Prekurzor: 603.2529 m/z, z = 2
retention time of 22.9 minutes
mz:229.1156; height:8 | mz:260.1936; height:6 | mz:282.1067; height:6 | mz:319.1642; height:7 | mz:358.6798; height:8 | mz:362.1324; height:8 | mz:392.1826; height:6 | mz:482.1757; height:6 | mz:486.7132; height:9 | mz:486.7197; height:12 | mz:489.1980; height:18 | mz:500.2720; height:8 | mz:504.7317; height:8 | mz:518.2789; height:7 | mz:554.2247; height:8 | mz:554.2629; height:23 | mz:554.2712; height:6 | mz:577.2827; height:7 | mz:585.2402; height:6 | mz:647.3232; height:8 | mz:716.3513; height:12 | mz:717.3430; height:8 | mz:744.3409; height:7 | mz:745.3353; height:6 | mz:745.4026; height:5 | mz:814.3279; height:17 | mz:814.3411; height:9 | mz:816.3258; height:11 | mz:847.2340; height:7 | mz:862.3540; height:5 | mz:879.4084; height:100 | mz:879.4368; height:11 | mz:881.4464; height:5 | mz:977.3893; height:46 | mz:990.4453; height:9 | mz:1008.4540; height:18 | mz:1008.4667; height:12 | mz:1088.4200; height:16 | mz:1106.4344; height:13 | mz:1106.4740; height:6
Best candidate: VEYS(ph)EEELK (99%)
Monoisotopic mass: 1204.4901 Da
Precursor mass error: +1.0 ppm
Backbone bonds with an ion: 6 of 8
Organism: Homo sapiens
Precursor neutral mass: 1204.491 Da
Peak identities: 229.1156 [b2] | 260.1936 [y2] | 358.6798 [y6-H3PO4^2+] | 392.1826 [b3] | 489.1980 [y7^2+] | 500.2720 [y4-H2O] | 504.7317 [y8-H3PO4^2+] | 518.2789 [y4] | 554.2629 [precursor-H3PO4^2+] | 647.3232 [y5] | 716.3513 [y6-H3PO4] | 814.3279 [y6] | 879.4084 [y7-H3PO4] | 977.3893 [y7] | 1008.4540 [y8-H3PO4] | 1088.4200 [y8-H2O] | 1106.4344 [y8]

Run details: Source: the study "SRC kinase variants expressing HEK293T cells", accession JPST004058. organism=Homo sapiens. Experimental condition: strain: HEK293T; material: cell lysate; extract: TiO2 phosphopeptide enrichment. Protease: trypsin.